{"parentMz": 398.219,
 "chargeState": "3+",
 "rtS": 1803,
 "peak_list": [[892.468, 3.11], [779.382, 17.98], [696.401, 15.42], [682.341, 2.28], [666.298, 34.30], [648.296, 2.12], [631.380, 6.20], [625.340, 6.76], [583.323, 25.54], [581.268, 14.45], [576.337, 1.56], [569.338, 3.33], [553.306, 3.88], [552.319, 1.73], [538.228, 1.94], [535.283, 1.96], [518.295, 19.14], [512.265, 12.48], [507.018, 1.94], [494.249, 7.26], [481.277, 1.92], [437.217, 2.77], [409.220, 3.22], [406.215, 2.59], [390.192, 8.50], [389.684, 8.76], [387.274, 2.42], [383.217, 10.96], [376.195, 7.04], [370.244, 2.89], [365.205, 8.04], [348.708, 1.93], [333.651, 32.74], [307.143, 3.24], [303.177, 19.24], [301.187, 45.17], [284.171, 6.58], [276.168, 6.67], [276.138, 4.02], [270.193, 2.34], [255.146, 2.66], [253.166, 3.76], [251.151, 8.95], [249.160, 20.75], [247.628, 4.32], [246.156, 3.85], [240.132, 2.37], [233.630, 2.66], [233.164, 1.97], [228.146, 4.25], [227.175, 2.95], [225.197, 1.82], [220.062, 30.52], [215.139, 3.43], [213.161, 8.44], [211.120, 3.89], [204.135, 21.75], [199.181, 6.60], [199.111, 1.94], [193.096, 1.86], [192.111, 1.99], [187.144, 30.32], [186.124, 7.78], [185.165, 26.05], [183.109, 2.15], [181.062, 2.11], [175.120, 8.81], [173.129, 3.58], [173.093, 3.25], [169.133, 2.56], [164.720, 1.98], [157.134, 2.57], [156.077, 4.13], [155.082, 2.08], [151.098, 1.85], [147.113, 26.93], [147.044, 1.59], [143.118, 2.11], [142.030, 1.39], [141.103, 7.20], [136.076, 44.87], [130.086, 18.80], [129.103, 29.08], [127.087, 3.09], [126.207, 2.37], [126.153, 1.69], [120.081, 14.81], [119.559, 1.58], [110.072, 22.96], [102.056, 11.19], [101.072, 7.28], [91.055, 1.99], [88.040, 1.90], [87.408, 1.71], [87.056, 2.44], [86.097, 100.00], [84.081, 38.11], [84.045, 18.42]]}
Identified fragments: 147.113 y1 +K, 204.135 y2 +G, 301.187 y3 +P, 151.098 y3^2, 228.146 b2 +AR, 365.205 b3 +H, 183.109 b3^2, 494.249 b4 +E, 247.628 b4^2, 276.138 b5^2 +G, 666.298 b6 +D, 333.651 b6^2, 779.382 b7 +L, 390.192 b7^2, 892.468 b8 +I, 129.103 y1-H2O, 130.086 y1-NH3, 186.124 y2-H2O, 406.215 y8-NH3^2, 211.120 b2-NH3, 84.045 immonium E-H2O, 84.081 immonium K-NH3, 86.097 immonium L/I, 88.040 immonium D, 102.056 immonium E, 110.072 immonium H
Candidate peptides:
1. ARHEGDLIPGK - 99%
PTMs: none
Formula: C51H85N17O16
Calculated mass: 1191.6360 Da
Explained intensity: 49%
Bonds covered: 9 of 10
Observed mass: 1191.635 Da
Order not fixed by the main ion series: A1-R2

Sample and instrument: Organism: Drosophila melanogaster. Sample details: material: flight muscle. Proteins were subjected to digestion with trypsin. Measured on Q Exactive HF (HCD).